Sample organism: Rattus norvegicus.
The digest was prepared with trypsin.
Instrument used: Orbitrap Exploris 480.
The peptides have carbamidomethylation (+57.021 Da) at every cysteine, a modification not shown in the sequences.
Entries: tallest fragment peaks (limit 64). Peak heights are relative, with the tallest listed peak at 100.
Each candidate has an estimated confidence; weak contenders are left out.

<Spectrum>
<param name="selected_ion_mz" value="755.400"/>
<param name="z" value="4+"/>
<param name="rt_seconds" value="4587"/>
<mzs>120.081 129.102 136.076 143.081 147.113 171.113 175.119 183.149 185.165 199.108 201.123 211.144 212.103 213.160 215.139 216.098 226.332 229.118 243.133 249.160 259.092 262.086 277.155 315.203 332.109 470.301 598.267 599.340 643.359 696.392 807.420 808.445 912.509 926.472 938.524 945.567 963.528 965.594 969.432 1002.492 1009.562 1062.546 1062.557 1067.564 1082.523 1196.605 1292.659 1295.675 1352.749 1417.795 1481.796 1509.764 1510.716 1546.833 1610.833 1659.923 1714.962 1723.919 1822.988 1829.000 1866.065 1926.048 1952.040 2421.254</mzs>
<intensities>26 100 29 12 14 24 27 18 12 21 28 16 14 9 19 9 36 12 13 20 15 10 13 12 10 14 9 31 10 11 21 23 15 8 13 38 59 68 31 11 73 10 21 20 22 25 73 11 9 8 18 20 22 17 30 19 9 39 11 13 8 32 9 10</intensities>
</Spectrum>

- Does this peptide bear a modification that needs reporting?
  Yes; oxidation on M21.

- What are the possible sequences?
  DLKLEPLEEEVIEENTKPHIM[Oxidation]LVQR [0.99]

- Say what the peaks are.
  175.119: y1 | 912.509: y7 | 1009.562: y8 | 1352.749: y11 | 1481.796: y12 | 1610.833: y13 | 1723.919: y14 | 1822.988: y15 | 1952.040: y16 | 807.420: y20 3+ | 229.118: b2 | 470.301: b4 | 599.340: b5 | 696.392: b6 | 938.524: b8 | 1067.564: b9 | 1196.605: b10 | 1295.675: b11 | 945.567: y8-CH4SO | 1417.795: y12-CH4SO | 1546.833: y13-CH4SO | 1659.923: y14-CH4SO | 201.123: a2

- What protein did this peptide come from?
  N-terminal EF-hand calcium-binding protein 1 (Necab1, Q9ESB5), residues 232 to 256.

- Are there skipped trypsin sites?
  Yes, 1: after K3.